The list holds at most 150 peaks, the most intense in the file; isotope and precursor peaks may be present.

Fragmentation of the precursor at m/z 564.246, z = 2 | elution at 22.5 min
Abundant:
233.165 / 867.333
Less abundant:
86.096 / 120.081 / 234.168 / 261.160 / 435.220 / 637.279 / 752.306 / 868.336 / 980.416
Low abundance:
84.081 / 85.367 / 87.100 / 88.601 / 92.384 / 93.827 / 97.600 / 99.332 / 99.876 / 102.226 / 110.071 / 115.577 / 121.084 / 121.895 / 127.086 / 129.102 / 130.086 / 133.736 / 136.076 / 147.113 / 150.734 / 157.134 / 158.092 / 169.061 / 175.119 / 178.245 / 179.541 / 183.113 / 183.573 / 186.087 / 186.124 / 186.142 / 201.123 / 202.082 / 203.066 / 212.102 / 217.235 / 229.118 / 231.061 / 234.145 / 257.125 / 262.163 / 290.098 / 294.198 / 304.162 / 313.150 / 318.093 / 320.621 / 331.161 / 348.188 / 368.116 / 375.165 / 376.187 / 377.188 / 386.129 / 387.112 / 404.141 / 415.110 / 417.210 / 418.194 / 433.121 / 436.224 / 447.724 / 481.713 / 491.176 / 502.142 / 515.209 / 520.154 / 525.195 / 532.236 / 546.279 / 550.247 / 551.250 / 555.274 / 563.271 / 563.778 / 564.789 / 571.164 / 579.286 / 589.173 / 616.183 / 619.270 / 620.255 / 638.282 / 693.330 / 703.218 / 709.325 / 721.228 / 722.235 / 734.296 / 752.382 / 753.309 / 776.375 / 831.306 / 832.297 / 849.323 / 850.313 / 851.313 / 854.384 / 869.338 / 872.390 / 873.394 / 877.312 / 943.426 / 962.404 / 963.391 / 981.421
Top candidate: FIDDSDSNSK
Assignment confidence: 99%
PTMs: none
Calculated mass: 1126.4778 Da
Matched intensity: 87%
Source protein: Outer membrane protein beta-barrel domain-containing protein (CTM62_11425, A0A2D3L9X3)
Residues whose order the peaks leave open: none
Annotation:
* 84.081 = immonium K-NH3
* 86.096 = immonium L/I
* 87.100 = immonium L/I M+1
* 120.081 = immonium F
* 121.084 = immonium F M+1
* 129.102 = y1-H2O
* 130.086 = y1-NH3
* 147.113 = y1
* 201.123 = ID-CO internal
* 202.082 = SN internal
* 203.066 = DS internal
* 229.118 = ID internal
* 231.061 = DD internal
* 233.165 = a2
* 234.145 = y2
* 234.168 = a2 M+1
* 261.160 = b2
* 262.163 = b2 M+1
* 290.098 = SDS internal
* 318.093 = DDS internal
* 331.161 = y3-NH3
* 348.188 = y3
* 376.187 = b3
* 377.188 = b3 M+1
* 404.141 = SDSN internal
* 417.210 = y4-H2O
* 418.194 = y4-NH3
* 433.121 = DDSD internal
* 435.220 = y4
* 436.224 = y4 M+1
* 532.236 = y5-H2O
* 550.247 = y5
* 551.250 = y5 M+1
* 619.270 = y6-H2O
* 620.255 = y6-NH3
* 637.279 = y6
* 638.282 = y6 M+1
* 734.296 = y7-H2O
* 752.306 = y7
* 753.309 = y7 M+1
* 849.323 = y8-H2O
* 850.313 = y8-NH3
* 851.313 = y8-NH3 M+1
* 867.333 = y8
* 868.336 = y8 M+1
* 869.338 = y8 M+2
* 962.404 = y9-H2O
* 963.391 = y9-NH3
* 980.416 = y9
* 981.421 = y9 M+1

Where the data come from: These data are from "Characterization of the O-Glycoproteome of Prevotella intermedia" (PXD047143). Organism(s): Prevotella intermedia ATCC 25611 = DSM 20706. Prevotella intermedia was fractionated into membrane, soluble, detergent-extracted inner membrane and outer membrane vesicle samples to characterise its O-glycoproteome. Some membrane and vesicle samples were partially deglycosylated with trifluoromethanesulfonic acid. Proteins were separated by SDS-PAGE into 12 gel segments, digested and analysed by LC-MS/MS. The sample: strain: ATCC 25611. Cleaved with trypsin. Mass spectrometer: Orbitrap Fusion Lumos.